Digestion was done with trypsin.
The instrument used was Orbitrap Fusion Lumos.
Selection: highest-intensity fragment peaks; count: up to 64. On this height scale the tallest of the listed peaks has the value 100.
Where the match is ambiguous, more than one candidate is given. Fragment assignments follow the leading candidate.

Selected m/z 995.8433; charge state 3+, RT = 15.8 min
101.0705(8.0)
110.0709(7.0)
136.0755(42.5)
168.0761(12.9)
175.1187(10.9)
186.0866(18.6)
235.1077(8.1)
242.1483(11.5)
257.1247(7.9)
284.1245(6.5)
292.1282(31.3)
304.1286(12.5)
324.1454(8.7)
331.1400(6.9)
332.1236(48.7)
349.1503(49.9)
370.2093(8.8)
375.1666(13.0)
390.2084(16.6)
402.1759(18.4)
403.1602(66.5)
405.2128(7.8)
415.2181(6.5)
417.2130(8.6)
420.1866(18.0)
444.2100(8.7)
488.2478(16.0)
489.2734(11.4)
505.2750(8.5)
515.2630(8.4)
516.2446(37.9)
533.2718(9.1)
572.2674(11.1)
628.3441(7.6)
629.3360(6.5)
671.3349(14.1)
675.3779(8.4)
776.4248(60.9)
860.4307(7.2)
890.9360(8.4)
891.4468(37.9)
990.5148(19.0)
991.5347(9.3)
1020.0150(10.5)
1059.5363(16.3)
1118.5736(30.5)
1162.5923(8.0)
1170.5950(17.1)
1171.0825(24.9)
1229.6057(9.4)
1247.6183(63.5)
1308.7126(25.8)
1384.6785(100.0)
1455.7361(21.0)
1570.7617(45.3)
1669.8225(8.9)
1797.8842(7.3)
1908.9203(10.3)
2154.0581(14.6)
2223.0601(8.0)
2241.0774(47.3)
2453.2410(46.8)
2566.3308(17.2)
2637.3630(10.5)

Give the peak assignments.
- 175.1187: y1 +R
- 390.2084: y3 +SQ
- 489.2734: y4 +V
- 675.3779: y6 +SV
- 776.4248: y7 +T
- 891.4468: y8 +D
- 990.5148: y9 +V
- 1118.5736: y10 +Q
- 1247.6183: y11 +E
- 1384.6785: y12 +H
- 1570.7617: y13 +W
- 1669.8225: y14 +V
- 1797.8842: y15 +Q
- 1020.0150: y17^2 +LQ
- 2154.0581: y18 +D
- 2241.0774: y19 +S
- 1170.5950: y20^2 +V
- 2453.2410: y21 +L
- 2566.3308: y22 +L
- 2637.3630: y23 +A
- 186.0866: b2 +QG
- 349.1503: b3 +Y
- 420.1866: b4 +A
- 533.2718: b5 +L
- 1229.6057: y11-H2O
- 890.9360: y15-NH3^2
- 1908.9203: y16-NH3
- 2223.0601: y19-H2O
- 168.0761: b2-H2O
- 331.1400: b3-H2O
- 332.1236: b3-NH3
- 402.1759: b4-H2O
- 403.1602: b4-NH3
- 515.2630: b5-H2O
- 516.2446: b5-NH3
- 628.3441: b6-H2O
- 629.3360: b6-NH3
- 101.0705: a1
- 505.2750: a5
- 235.1077: internal-YA
- 242.1483: internal-LQ
- 257.1247: internal-QQ
- 292.1282: internal-GYA
- 324.1454: internal-WH
- 370.2093: internal-LQQ
- 405.2128: internal-GYAL
- 415.2181: internal-LVSD
- 444.2100: internal-SDLQ
- 110.0709: imm. H
- 136.0755: imm. Y

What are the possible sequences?
QGYALLVSDLQQVWHEQVDTSVVSQR
Posterior probability: 99%